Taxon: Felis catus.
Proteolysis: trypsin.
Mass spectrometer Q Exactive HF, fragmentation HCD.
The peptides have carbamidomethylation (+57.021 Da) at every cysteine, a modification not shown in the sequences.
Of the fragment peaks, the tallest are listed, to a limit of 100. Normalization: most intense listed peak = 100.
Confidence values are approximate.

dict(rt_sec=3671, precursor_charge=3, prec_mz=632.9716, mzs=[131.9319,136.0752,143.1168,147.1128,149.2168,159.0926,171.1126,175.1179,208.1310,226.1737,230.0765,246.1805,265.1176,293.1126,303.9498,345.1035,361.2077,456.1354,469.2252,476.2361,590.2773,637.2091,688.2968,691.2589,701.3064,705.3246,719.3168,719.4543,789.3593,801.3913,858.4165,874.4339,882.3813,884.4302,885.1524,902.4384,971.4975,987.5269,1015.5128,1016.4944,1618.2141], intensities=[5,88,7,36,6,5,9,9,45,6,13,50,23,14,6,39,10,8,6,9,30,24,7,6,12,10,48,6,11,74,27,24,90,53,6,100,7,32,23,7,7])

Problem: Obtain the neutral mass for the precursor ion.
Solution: Applying (m/z − 1.00728) × 3 yields 1895.893 Da.

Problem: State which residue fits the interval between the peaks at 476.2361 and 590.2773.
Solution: Peak-to-peak difference 114.0412; matches asparagine (N), residue mass 114.0429.

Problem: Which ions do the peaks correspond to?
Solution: 136.08 = immonium Y; 143.12 = a(2); 147.11 = y(1); 171.11 = b(2); 230.08 = int. ND; 246.18 = y(2); 265.12 = int. YE-CO; 293.11 = int. YE; 345.10 = int. NDD; 361.21 = y(3); 476.24 = y(4); 590.28 = y(5); 701.31 = y(6)-H2O; 719.32 = y(6); 801.39 = b(7); 882.38 = y(7); 884.43 = b(8)-H2O; 902.44 = b(8); 987.53 = a(9); 1015.51 = b(9)

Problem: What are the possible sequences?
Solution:
1. LGLMRDDTIYENDDVK (prob. 99%)

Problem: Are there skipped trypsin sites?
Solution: The missed-cleavage count is 1, with no cut after R5.

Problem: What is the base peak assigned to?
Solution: Identity of m/z 902.4384: b(8) - the first 8 residues (LGLMRDDT), charge 1+.

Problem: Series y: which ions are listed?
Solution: y1, y2, y3, y4, y5, y6 and y7.